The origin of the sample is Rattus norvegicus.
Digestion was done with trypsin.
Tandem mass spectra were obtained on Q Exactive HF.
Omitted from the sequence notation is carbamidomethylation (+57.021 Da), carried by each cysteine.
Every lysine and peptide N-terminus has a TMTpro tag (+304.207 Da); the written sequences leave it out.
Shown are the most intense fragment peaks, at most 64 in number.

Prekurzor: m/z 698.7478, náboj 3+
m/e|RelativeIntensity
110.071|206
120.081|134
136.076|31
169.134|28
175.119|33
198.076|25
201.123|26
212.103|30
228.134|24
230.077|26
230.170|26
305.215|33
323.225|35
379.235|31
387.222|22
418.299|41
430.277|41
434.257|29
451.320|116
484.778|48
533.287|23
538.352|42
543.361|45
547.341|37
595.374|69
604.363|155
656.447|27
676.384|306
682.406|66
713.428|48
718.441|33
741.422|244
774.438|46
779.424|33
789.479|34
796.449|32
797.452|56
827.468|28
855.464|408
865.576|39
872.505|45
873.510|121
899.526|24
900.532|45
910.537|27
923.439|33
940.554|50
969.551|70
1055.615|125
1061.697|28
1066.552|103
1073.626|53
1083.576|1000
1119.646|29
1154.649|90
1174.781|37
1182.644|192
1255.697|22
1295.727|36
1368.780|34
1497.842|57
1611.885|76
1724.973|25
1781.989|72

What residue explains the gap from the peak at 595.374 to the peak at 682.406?
That is a gap of 87.032, so it matches serine (S) (residue mass 87.032).

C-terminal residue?
The residue is lysine (K).

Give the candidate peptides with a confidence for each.
EIEPVLSILNSGSK, probability 0.99

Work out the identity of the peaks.
676.384: b3
451.320: y1
595.374: y3
682.406: y4
872.505: b5
538.352: y2
547.341: b2
779.424: y5-NH3
305.215: whole tag
796.449: y5
434.257: b1

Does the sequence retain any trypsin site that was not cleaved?
Missed cleavages: none.

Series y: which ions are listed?
y1, y2, y3, y4 and y5.